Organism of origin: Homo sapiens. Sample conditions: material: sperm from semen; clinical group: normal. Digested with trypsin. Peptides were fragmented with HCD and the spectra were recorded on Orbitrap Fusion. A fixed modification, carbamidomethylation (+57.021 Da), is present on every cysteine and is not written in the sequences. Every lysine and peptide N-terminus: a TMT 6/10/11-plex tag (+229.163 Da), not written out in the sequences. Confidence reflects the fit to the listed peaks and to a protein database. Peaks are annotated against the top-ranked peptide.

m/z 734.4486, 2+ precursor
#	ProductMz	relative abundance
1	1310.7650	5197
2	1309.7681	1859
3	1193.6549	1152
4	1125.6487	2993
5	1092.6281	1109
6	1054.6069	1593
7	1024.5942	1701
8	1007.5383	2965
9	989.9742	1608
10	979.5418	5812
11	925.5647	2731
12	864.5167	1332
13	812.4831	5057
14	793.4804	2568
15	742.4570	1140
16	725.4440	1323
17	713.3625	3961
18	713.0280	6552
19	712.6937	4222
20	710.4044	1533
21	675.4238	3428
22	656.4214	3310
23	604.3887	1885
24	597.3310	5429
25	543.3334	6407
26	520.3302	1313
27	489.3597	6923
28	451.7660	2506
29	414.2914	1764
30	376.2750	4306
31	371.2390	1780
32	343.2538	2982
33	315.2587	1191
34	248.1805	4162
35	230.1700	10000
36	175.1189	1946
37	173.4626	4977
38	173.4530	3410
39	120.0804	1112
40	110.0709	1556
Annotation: 376.2750 y1 +K, 489.3597 y2 +L, 604.3887 y3 +D, 675.4238 y4 +A, 812.4831 y5 +H, 925.5647 y6 +L, 1054.6069 y7 +E, 1125.6487 y8 +A, 343.2538 b1 +L, 414.2914 b2 +A, 543.3334 b3 +E, 656.4214 b4 +L, 793.4804 b5 +H, 864.5167 b6 +A, 979.5418 b7 +D, 1092.6281 b8 +L, 315.2587 a1, 725.4440 p-H2O++, 110.0709 imm. H, 230.1700 cleaved tag
Hits: {"LAELHADLK": "firm"}
Elemental formula: C61[13C]8H116N14[15N]2O18
Monoisotopic mass: 1466.8863 Da
Precursor error: -2.5 ppm
Backbone bonds with an ion: 8 of 8
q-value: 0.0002
Protein's organism: Homo sapiens
Stretches of unproven order: none